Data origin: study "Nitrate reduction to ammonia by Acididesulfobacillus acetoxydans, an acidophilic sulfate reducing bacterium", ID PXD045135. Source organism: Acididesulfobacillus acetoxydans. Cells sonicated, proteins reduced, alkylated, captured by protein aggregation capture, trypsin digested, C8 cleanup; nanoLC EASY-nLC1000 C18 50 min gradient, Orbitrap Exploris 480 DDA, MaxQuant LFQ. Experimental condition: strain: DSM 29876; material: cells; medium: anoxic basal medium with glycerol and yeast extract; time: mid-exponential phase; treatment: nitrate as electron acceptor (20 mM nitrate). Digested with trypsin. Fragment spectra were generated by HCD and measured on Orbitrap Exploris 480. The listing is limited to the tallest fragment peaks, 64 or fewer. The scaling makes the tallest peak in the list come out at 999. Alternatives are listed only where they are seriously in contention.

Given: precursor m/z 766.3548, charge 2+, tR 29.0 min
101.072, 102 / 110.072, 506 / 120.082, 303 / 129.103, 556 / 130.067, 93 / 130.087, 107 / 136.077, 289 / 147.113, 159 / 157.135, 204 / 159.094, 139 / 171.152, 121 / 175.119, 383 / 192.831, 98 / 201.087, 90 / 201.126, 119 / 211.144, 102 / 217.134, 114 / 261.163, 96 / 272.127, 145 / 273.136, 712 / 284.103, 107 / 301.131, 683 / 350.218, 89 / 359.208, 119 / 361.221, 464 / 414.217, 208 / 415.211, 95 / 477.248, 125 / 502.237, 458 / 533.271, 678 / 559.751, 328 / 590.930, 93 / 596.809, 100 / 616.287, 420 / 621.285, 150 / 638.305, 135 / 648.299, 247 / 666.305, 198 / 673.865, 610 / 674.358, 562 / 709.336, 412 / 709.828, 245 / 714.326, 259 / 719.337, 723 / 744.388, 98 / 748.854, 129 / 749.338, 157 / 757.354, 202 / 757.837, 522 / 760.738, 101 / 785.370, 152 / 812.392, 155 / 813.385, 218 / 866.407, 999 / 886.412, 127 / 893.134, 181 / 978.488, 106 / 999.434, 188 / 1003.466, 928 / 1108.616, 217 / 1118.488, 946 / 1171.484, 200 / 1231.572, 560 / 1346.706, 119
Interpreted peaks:
immonium H 110.072
immonium F 120.082
immonium W 159.094
y1+ 175.119
int. GDV 272.127
a2+ 273.136
b2-NH3+ 284.103
b2+ 301.131
y3+ 361.221
b3+ 414.217
y9++ 502.237
y5+ 533.271
y10++ 559.751
y11++ 616.287
a5+ 638.305
y6+ 648.299
b5+ 666.305
y12++ 709.336
y7+ 719.337
prec-H2O++ 757.354
prec-NH3++ 757.837
y8+ 866.407
b8+ 999.434
y9+ 1003.466
y10+ 1118.488
b10+ 1171.484
y11+ 1231.572
Putative peptide: NWLDHFADGDVSR
Match confidence: secure, 99%
Modified residues: none | Elemental formula: C67H94N20O22 | Calculated monoisotopic mass: 1530.6852 Da | Mass error: +6.5 ppm | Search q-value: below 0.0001 | Organism: Acididesulfobacillus acetoxydans | Stretches of unproven order: G9-D10, V11-S12